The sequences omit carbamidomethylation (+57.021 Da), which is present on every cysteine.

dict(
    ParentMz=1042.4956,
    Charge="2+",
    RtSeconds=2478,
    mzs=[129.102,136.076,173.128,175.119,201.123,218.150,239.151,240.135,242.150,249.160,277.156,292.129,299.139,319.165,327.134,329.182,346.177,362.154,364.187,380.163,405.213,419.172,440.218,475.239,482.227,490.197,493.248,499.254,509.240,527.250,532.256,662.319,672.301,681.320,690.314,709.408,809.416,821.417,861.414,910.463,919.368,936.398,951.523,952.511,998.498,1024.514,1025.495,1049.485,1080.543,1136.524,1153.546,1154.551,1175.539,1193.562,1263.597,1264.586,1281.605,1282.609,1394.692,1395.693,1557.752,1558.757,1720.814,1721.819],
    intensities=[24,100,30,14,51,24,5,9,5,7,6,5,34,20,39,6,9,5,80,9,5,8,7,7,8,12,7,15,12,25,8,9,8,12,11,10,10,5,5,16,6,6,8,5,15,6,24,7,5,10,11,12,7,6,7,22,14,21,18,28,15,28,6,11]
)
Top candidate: SLYYYIQQDTKGDYQKA
Estimated confidence: 0.99
Modifications: none; Chemical formula: C95H138N22O31; Calculated monoisotopic mass: 2082.9898 Da; Error: -6.3 ppm; Matched intensity: 78%; Bonds covered: 11 of 16; Residues whose order the peaks leave open: S1-L2, G12-Q15, K16-A17
Ions assigned: 136.076 (immonium Y); 173.128 (a(2)); 201.123 (b(2)); 218.150 (y(2)); 242.150 (internal IQ); 249.160 (internal LY-28); 277.156 (internal LY); 292.129 (internal YQ); 299.139 (internal YY-28); 327.134 (internal YY); 329.182 (y(3)-17); 346.177 (b(3)-18); 364.187 (b(3)); 405.213 (internal YIQ); 440.218 (internal LYY); 490.197 (internal YYY); 499.254 (a(4)); 509.240 (b(4)-18); 527.250 (b(4)); 662.319 (a(5)); 672.301 (b(5)-18); 681.320 (y(6)); 690.314 (b(5)); 809.416 (y(7)); 910.463 (y(8)); 1025.495 (y(9)); 1136.524 (y(10)-17); 1153.546 (y(10)); 1154.551 (y(10) 13C); 1263.597 (y(11)-18); 1264.586 (y(11)-17); 1281.605 (y(11)); 1282.609 (y(11) 13C); 1394.692 (y(12)); 1395.693 (y(12) 13C); 1557.752 (y(13)); 1558.757 (y(13) 13C); 1720.814 (y(14)); 1721.819 (y(14) 13C)

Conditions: Taxon: Homo sapiens. Sample details: clinical group: histologically normal; time: adult; material: natural killer cells; extract: basic reversed-phase peptide fractionation; method: basic reversed-phase fractionation, LTQ Orbitrap Elite; fraction: 04. Fragmentation: HCD.